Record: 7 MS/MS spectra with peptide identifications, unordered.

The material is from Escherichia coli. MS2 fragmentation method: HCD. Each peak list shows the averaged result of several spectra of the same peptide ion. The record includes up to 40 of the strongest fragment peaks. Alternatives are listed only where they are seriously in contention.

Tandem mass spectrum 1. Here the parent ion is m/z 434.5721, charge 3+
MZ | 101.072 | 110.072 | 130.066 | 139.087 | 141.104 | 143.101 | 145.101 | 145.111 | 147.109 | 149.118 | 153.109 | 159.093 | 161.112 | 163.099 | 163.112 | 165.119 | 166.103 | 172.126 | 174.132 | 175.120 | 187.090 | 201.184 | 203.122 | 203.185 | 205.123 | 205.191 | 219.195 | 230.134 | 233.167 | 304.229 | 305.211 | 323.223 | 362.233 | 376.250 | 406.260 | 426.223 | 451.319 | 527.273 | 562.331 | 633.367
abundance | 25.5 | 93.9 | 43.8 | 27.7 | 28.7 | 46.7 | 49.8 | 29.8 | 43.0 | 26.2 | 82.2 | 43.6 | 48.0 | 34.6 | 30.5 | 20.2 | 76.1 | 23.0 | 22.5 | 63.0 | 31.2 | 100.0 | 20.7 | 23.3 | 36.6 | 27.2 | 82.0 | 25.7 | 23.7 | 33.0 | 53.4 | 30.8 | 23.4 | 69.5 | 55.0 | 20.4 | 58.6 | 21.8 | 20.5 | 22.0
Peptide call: (+304.21)-AWAAATGGHR
Estimated probability: 0.99
Other contenders: none
Molecular formula: C50[13C]7H88N19[15N]O15
Protein: Ketol-acid reductoisomerase (NADP(+)) (ilvC, P05793)
Residues the ladder does not order: G7-H9
Fragment annotation: 175.12 (y1) | 426.22 (y4) | 527.27 (y5) | 376.25 (b1) | 562.33 (b2) | 633.37 (b3) | 110.07 (imm(H)) | 159.09 (imm(W)) | 305.21 (intact tag)

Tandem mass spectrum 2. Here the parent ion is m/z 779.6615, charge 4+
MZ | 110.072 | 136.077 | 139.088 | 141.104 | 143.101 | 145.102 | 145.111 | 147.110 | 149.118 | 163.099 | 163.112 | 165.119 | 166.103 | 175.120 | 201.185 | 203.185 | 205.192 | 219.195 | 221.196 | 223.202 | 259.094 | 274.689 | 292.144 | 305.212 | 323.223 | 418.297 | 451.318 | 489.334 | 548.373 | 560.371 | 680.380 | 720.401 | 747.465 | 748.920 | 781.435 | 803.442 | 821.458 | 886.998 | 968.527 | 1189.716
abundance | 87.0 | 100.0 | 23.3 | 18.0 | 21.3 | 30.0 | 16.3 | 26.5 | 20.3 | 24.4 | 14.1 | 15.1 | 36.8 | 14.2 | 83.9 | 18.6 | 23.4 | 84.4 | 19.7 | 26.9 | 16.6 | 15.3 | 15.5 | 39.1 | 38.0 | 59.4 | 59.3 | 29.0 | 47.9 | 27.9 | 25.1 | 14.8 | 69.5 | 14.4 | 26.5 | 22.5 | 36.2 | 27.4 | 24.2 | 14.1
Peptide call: (+304.21)-IAAC(+57.02)TFYPDPGHPIHQLADQQK(+304.21)
Estimated probability: 0.90
Other contenders: none
Molecular formula: C126[13C]14H215N37[15N]2O39S
Protein: HTH-type transcriptional regulator YjdC (yjdC, P0ACU7)
Residues the ladder does not order: T5-F6, Y7-Q21
Fragment annotation: 451.32 (y1) | 418.30 (b1) | 489.33 (b2) | 560.37 (b3) | 720.40 (b4) | 968.53 (b6) | 803.44 (b5-H2O) | 292.14 (int PGH) | 110.07 (imm(H)) | 136.08 (imm(Y)) | 305.21 (intact tag)

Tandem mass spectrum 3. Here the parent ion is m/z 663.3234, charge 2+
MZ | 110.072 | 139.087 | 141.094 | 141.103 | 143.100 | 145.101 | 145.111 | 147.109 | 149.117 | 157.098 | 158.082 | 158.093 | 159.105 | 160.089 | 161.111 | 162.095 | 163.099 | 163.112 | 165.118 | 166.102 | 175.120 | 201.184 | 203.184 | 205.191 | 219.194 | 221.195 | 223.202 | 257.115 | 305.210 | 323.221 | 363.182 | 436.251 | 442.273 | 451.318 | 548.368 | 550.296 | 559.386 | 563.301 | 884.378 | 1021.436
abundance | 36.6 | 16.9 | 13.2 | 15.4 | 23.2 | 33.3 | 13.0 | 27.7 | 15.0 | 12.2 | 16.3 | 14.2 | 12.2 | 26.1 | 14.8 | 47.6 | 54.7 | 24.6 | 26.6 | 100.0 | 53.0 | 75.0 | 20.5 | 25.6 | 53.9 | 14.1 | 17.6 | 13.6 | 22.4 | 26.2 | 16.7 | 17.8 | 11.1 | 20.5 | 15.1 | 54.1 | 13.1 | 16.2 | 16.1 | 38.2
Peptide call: (+304.21)-HGMGFEGMR
Estimated probability: 0.90
Other contenders: none
Molecular formula: C49[13C]7H88N17[15N]O15S2
Protein: NADP-specific glutamate dehydrogenase (gdhA, P00370)
Residues the ladder does not order: G2-E6, G7-M8
Fragment annotation: 175.12 (y1) | 363.18 (y3) | 884.38 (y8) | 442.27 (b1) | 158.09 (y1-NH3) | 110.07 (imm(H)) | 305.21 (intact tag)

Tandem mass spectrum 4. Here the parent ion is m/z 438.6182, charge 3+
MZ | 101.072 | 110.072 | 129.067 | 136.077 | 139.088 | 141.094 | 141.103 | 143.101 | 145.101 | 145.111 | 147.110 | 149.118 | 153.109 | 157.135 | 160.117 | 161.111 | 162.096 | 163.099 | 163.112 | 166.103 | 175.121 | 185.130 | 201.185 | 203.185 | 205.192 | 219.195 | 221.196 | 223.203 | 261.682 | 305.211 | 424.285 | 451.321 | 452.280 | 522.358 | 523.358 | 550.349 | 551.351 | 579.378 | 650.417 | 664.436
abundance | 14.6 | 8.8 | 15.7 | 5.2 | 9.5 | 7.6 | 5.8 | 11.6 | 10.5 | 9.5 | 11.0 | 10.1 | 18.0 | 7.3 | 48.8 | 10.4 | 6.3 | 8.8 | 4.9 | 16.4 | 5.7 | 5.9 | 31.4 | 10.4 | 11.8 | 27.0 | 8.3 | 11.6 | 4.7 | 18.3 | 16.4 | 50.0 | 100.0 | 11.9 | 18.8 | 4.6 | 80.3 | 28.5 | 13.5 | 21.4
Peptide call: (+304.21)-FVLAGAK(+304.21)
Estimated probability: 0.99
Other contenders: none
Molecular formula: C48[13C]14H104N14[15N]2O14
Protein: Dipeptidyl carboxypeptidase (dcp, P24171)
Residues the ladder does not order: none
Fragment annotation: 451.32 (y1) | 522.36 (y2) | 261.68 (y2++) | 579.38 (y3) | 650.42 (y4) | 452.28 (b1) | 551.35 (b2) | 664.44 (b3) | 424.29 (a1) | 523.36 (a2) | 101.07 (int AG-CO) | 129.07 (int AG) | 157.14 (int LA-CO) | 185.13 (int LA) | 305.21 (intact tag)

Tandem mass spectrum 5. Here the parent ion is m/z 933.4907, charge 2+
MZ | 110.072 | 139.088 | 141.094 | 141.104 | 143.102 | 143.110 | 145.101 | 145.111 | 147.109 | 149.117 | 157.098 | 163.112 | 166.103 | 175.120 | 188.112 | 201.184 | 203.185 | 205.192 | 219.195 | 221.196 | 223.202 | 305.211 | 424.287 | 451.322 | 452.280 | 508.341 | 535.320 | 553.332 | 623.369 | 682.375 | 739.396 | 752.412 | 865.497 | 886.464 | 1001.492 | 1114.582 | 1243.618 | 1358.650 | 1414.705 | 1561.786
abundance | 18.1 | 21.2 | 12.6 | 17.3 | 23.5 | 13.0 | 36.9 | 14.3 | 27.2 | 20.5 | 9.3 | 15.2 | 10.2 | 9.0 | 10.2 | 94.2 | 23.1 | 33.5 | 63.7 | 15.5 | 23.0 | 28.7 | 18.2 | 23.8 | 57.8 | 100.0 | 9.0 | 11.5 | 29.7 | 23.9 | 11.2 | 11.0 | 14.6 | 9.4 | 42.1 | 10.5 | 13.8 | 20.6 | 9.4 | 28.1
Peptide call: (+304.21)-FTEGFDIEN(+0.98)GK(+304.21)
Estimated probability: 0.99
Other contenders: none
Molecular formula: C70[13C]14H128N18[15N]2O27
Protein: Glycerophosphodiester phosphodiesterase, periplasmic (glpQ, P09394)
Residues the ladder does not order: none
Fragment annotation: 451.32 (y1) | 508.34 (y2) | 623.37 (y3) | 752.41 (y4) | 865.50 (y5) | 1414.71 (y10) | 452.28 (b1) | 553.33 (b2) | 682.38 (b3) | 739.40 (b4) | 886.46 (b5) | 1001.49 (b6) | 1114.58 (b7) | 1243.62 (b8) | 1358.65 (b9) | 535.32 (b2-H2O) | 424.29 (a1) | 305.21 (intact tag)

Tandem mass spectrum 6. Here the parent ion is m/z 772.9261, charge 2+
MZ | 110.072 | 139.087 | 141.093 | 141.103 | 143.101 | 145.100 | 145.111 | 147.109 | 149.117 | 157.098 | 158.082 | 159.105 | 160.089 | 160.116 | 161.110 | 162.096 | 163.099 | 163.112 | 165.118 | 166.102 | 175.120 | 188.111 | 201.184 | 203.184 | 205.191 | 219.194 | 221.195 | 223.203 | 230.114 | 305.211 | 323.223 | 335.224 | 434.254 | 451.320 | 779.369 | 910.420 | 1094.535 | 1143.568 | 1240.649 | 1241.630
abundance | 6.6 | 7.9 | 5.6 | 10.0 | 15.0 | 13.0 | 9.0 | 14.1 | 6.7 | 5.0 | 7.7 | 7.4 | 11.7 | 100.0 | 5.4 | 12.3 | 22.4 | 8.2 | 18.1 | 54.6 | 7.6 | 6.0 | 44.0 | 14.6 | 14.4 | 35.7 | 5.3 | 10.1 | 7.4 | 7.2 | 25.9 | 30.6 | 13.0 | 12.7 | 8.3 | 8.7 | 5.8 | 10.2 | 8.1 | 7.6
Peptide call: (+304.21)-ESEEMLAK(+304.21)
Estimated probability: 0.90
Other contenders: none
Molecular formula: C52[13C]14H113N15[15N]2O22S
Protein: Pyruvate kinase I (pykF, P0AD61)
Residues the ladder does not order: S2-E4, L6-A7
Fragment annotation: 451.32 (y1) | 434.25 (b1) | 779.37 (b4) | 910.42 (b5) | 1094.54 (b7) | 305.21 (intact tag)

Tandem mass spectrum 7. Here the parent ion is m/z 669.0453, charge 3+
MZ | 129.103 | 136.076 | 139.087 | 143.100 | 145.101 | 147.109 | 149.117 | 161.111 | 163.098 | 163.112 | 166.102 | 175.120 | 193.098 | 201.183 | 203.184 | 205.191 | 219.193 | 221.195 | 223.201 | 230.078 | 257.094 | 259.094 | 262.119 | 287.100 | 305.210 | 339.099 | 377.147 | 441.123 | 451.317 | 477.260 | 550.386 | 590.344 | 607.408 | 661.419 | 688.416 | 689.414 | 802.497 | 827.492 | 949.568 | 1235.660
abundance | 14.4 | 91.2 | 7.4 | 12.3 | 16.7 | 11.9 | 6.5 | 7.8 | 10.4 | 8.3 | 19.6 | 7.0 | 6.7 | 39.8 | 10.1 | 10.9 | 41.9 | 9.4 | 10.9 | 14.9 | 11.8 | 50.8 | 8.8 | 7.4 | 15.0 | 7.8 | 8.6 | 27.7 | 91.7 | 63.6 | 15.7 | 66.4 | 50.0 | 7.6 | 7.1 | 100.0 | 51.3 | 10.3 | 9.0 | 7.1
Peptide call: (+304.21)-GDIVIFNDGYGVK(+304.21)
Estimated probability: 0.99
Other contenders: none
Molecular formula: C78[13C]14H145N21[15N]2O26
Protein: Co-chaperonin GroES (groES, P0A6F9)
Residues the ladder does not order: G1-D2, N7-D8
Fragment annotation: 451.32 (y1) | 550.39 (y2) | 607.41 (y3) | 827.49 (y5) | 477.26 (b2) | 590.34 (b3) | 689.41 (b4) | 802.50 (b5) | 949.57 (b6) | 1235.66 (b9) | 661.42 (a4) | 230.08 (int ND) | 262.12 (int FN) | 287.10 (int NDG) | 377.15 (int FND) | 136.08 (imm(Y)) | 305.21 (intact tag)